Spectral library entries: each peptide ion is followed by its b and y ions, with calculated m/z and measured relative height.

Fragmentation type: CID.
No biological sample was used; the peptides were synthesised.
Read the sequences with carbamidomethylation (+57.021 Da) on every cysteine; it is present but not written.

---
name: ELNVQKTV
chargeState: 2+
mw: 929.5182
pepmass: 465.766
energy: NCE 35
ions:
- [219.134, 14, "y2"]
- [238.147, 1, "y4^2"]
- [243.134, 7, "b2"]
- [287.682, 1, "y5^2"]
- [344.703, 5, "y6^2"]
- [347.229, 30, "y3"]
- [357.177, 5, "b3"]
- [401.245, 1, "y7^2"]
- [407.227, 30, "b7^2"]
- [456.245, 100, "b4"]
- [475.287, 32, "y4"]
- [574.356, 8, "y5"]
- [584.304, 5, "b5"]
- [688.399, 18, "y6"]
- [712.399, 7, "b6"]
- [801.483, 2, "y7"]
- [813.446, 13, "b7"]

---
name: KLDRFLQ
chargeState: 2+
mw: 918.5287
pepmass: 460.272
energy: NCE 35
ions:
- [147.076, 20, "y1"]
- [242.186, 4, "b2"]
- [257.161, 1, "b4^2"]
- [260.160, 6, "y2"]
- [282.169, 1, "y4^2"]
- [330.695, 1, "b5^2"]
- [357.213, 10, "b3"]
- [387.237, 27, "b6^2"]
- [396.224, 7, "y6^2"]
- [407.229, 2, "y3"]
- [513.314, 5, "b4"]
- [563.330, 22, "y4"]
- [660.383, 7, "b5"]
- [678.357, 70, "y5"]
- [773.467, 52, "b6"]
- [791.441, 100, "y6"]

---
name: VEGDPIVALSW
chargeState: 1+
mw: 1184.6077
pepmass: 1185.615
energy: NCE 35
ions:
- [401.167, 2, "b4"]
- [405.213, 1, "y3"]
- [476.250, 1, "y4"]
- [498.219, 1, "b5"]
- [575.319, 4, "y5"]
- [611.304, 14, "b6"]
- [688.403, 1, "y6"]
- [710.372, 35, "b7"]
- [781.409, 35, "b8"]
- [785.456, 21, "y7"]
- [894.493, 100, "b9"]
- [900.483, 1, "y8"]
- [957.504, 3, "y9"]
- [981.525, 61, "b10"]
- [1086.547, 1, "y10"]

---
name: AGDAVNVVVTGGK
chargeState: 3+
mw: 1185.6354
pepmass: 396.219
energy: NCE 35
ions:
- [129.066, 5, "b2"]
- [131.081, 1, "y3^2"]
- [147.113, 3, "y1"]
- [204.134, 2, "y2"]
- [231.140, 2, "y5^2"]
- [244.093, 4, "b3"]
- [261.156, 3, "y3"]
- [280.674, 13, "y6^2"]
- [315.130, 9, "b4"]
- [330.208, 13, "y7^2"]
- [362.203, 6, "y4"]
- [387.229, 100, "y8^2"]
- [414.198, 16, "b5"]
- [436.764, 8, "y9^2"]
- [461.272, 91, "y5"]
- [472.282, 71, "y10^2"]
- [528.241, 56, "b6"]
- [529.796, 21, "y11^2"]
- [558.306, 6, "y12^2"]
- [560.340, 43, "y6"]
- [627.310, 47, "b7"]
- [659.409, 6, "y7"]
- [726.378, 3, "b8"]
- [773.452, 1, "y8"]
- [825.446, 1, "b9"]
- [872.520, 1, "y9"]

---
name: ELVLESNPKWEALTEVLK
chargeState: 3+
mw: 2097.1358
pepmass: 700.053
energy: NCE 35
ions:
- [243.134, 11, "b2"]
- [260.197, 1, "y2"]
- [295.181, 1, "y5^2"]
- [342.202, 6, "b3"]
- [351.723, 1, "y6^2"]
- [359.265, 1, "y3"]
- [387.242, 2, "y7^2"]
- [451.763, 2, "y8^2"]
- [455.286, 2, "b4"]
- [488.308, 6, "y4"]
- [505.779, 3, "b9^2"]
- [544.803, 14, "y9^2"]
- [584.329, 3, "b5"]
- [589.356, 15, "y5"]
- [598.819, 1, "b10^2"]
- [608.850, 4, "y10^2"]
- [657.377, 15, "y11^2"]
- [663.340, 6, "b11^2"]
- [671.361, 5, "b6"]
- [702.440, 1, "y6"]
- [714.398, 8, "y12^2"]
- [755.401, 4, "b13^2"]
- [757.914, 56, "y13^2"]
- [773.477, 17, "y7"]
- [785.404, 2, "b7"]
- [805.925, 2, "b14^2"]
- [822.436, 98, "y14^2"]
- [870.446, 3, "b15^2"]
- [878.978, 100, "y15^2"]
- [882.457, 1, "b8"]
- [902.519, 7, "y8"]
- [919.980, 2, "b16^2"]
- [928.512, 54, "y16^2"]
- [976.522, 4, "b17^2"]
- [985.054, 1, "y17^2"]
- [1010.552, 3, "b9"]
- [1088.599, 9, "y9"]
- [1196.631, 1, "b10"]
- [1216.694, 1, "y10"]
- [1313.746, 1, "y11"]
- [1325.674, 1, "b11"]
- [1396.711, 1, "b12"]
- [1427.789, 1, "y12"]
- [1509.795, 1, "b13"]

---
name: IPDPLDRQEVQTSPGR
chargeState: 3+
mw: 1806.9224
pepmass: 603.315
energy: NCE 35
ions:
- [175.119, 1, "y1"]
- [211.144, 2, "b2"]
- [232.140, 1, "y2"]
- [259.140, 1, "y5^2"]
- [323.169, 1, "y6^2"]
- [326.171, 10, "b3"]
- [329.193, 3, "y3"]
- [372.704, 2, "y7^2"]
- [416.225, 5, "y4"]
- [423.224, 1, "b4"]
- [437.225, 1, "y8^2"]
- [468.251, 2, "b8^2"]
- [501.254, 1, "y9^2"]
- [517.273, 9, "y5"]
- [532.772, 4, "b9^2"]
- [536.308, 1, "b5"]
- [579.305, 10, "y10^2"]
- [582.306, 11, "b10^2"]
- [636.818, 5, "y11^2"]
- [645.331, 9, "y6"]
- [646.336, 8, "b11^2"]
- [651.335, 3, "b6"]
- [693.360, 3, "y12^2"]
- [696.859, 2, "b12^2"]
- [740.376, 1, "b13^2"]
- [741.887, 100, "y13^2"]
- [744.400, 6, "y7"]
- [788.902, 2, "b14^2"]
- [799.400, 51, "y14^2"]
- [807.436, 1, "b7"]
- [817.413, 1, "b15^2"]
- [847.926, 39, "y15^2"]
- [873.442, 1, "y8"]
- [935.495, 1, "b8"]
- [1064.537, 1, "b9"]
- [1163.605, 1, "b10"]
- [1291.664, 1, "b11"]

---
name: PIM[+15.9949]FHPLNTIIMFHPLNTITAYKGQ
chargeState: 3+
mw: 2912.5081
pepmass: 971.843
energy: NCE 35
ions:
- [332.193, 7, "y3"]
- [334.174, 1, "y6^2"]
- [358.180, 6, "b3"]
- [370.183, 1, "b6^2"]
- [441.240, 1, "y8^2"]
- [483.747, 2, "b8^2"]
- [495.256, 8, "y4"]
- [498.261, 1, "y9^2"]
- [505.248, 5, "b4"]
- [534.271, 4, "b9^2"]
- [566.293, 5, "y5"]
- [590.813, 7, "b10^2"]
- [603.330, 3, "y11^2"]
- [642.307, 25, "b5"]
- [647.355, 8, "b11^2"]
- [667.341, 10, "y6"]
- [671.859, 6, "y12^2"]
- [712.875, 7, "b12^2"]
- [739.360, 2, "b6"]
- [745.394, 7, "y13^2"]
- [780.425, 4, "y7"]
- [786.409, 6, "b13^2"]
- [810.914, 3, "y14^2"]
- [852.444, 4, "b7"]
- [854.939, 39, "b14^2"]
- [867.456, 5, "y15^2"]
- [881.473, 9, "y8"]
- [903.465, 5, "b15^2"]
- [960.007, 3, "b16^2"]
- [974.522, 1, "y17^2"]
- [995.516, 7, "y9"]
- [1017.029, 11, "b17^2"]
- [1031.543, 4, "y18^2"]
- [1067.534, 21, "b9"]
- [1067.552, 21, "b18^2"]
- [1088.085, 4, "y19^2"]
- [1108.600, 5, "y10"]
- [1124.094, 22, "b19^2"]
- [1136.612, 95, "y20^2"]
- [1174.618, 16, "b20^2"]
- [1180.618, 8, "b10"]
- [1205.652, 90, "y11"]
- [1210.137, 60, "b21^2"]
- [1278.675, 26, "y22^2"]
- [1291.669, 100, "b22^2"]
- [1293.702, 10, "b11"]
- [1342.711, 12, "y12"]
- [1352.193, 3, "y23^2"]
- [1355.716, 15, "b23^2"]
- [1384.227, 3, "b24^2"]
- [1408.735, 1, "y24^2"]
- [1424.743, 7, "b12"]
- [1489.780, 5, "y13"]
- [1571.811, 16, "b13"]
- [1620.820, 3, "y14"]
- [1708.870, 5, "b14"]
- [1733.904, 3, "y15"]
- [1846.988, 1, "y16"]
- [1919.007, 1, "b16"]
- [1948.036, 1, "y17"]

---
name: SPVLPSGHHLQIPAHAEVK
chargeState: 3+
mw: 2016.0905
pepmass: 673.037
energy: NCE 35
ions:
- [246.181, 2, "y2"]
- [284.160, 9, "b3"]
- [292.164, 1, "y5^2"]
- [375.224, 1, "y3"]
- [376.208, 1, "y7^2"]
- [397.245, 11, "b4"]
- [432.751, 1, "y8^2"]
- [446.261, 1, "y4"]
- [456.738, 1, "b9^2"]
- [494.297, 1, "b5"]
- [513.280, 1, "b10^2"]
- [553.322, 1, "y10^2"]
- [577.309, 3, "b11^2"]
- [581.329, 1, "b6"]
- [583.320, 1, "y5"]
- [621.851, 2, "y11^2"]
- [633.851, 7, "b12^2"]
- [638.351, 1, "b7"]
- [654.357, 1, "y6"]
- [682.378, 1, "b13^2"]
- [690.381, 1, "y12^2"]
- [718.891, 1, "y13^2"]
- [751.410, 8, "y7"]
- [762.408, 2, "y14^2"]
- [775.410, 1, "b8"]
- [810.934, 100, "y15^2"]
- [821.944, 1, "b16^2"]
- [864.494, 2, "y8"]
- [867.476, 19, "y16^2"]
- [886.466, 8, "b17^2"]
- [912.469, 1, "b9"]
- [917.010, 9, "y17^2"]
- [965.536, 1, "y18^2"]
- [992.552, 1, "y9"]
- [1025.553, 1, "b10"]
- [1105.636, 1, "y10"]
- [1153.611, 1, "b11"]
- [1242.695, 1, "y11"]
- [1266.695, 1, "b12"]
- [1363.748, 1, "b13"]
- [1620.860, 1, "y15"]

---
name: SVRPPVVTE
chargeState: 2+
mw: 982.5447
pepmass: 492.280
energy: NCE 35
ions:
- [148.060, 10, "y1"]
- [187.108, 2, "b2"]
- [249.108, 66, "y2"]
- [318.695, 1, "b6^2"]
- [343.209, 20, "b3"]
- [348.177, 10, "y3"]
- [368.229, 3, "b7^2"]
- [399.229, 1, "y7^2"]
- [418.753, 55, "b8^2"]
- [440.262, 1, "b4"]
- [447.245, 1, "y4"]
- [537.314, 1, "b5"]
- [544.298, 1, "y5"]
- [636.383, 22, "b6"]
- [641.350, 18, "y6"]
- [735.451, 100, "b7"]
- [797.452, 8, "y7"]
- [836.499, 30, "b8"]